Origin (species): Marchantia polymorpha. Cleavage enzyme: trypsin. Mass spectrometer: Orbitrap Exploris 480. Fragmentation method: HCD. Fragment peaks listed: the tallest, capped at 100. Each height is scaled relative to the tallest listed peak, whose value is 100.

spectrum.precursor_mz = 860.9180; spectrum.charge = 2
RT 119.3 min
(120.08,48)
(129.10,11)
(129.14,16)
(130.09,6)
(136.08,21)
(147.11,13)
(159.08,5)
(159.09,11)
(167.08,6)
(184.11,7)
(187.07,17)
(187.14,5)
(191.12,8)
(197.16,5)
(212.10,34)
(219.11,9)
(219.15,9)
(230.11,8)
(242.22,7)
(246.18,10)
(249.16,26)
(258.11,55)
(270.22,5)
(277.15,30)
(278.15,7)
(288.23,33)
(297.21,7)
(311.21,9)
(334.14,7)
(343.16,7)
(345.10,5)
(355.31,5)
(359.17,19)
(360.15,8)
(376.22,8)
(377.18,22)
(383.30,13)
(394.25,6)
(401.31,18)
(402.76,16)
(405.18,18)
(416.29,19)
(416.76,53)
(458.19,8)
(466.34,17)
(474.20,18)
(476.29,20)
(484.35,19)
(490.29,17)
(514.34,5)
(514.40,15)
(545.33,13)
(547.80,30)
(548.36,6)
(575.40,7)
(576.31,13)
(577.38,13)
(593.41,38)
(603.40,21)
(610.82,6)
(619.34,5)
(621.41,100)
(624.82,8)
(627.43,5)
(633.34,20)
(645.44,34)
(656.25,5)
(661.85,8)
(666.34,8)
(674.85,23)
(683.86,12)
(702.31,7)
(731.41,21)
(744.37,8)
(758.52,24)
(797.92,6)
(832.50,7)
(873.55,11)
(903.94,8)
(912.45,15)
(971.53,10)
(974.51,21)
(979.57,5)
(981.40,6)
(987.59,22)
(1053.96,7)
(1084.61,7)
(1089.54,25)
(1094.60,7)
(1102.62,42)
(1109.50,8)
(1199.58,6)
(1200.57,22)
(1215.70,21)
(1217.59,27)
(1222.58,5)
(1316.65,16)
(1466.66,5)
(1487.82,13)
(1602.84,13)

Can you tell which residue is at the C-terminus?
Lysine, K.

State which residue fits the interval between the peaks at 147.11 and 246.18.
Gap of 99.07 observed, consistent with residue mass 99.07 for valine (V).

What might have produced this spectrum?
1. ADAFVQDGWWEGIVK 99%

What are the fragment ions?
120.08 → immonium F
129.10 → y1-H2O
130.09 → y1-NH3
147.11 → y1
159.08 → a2
159.09 → immonium W
187.07 → b2
230.11 → a3
246.18 → y2
258.11 → b3
334.14 → internal DAF
343.16 → internal VQD
377.18 → a4
405.18 → b4
416.29 → y4
545.33 → y5
731.41 → y6
974.51 → y8
1089.54 → y9
1199.58 → y10-H2O
1200.57 → y10-NH3
1217.59 → y10

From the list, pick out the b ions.
b2, b3 and b4.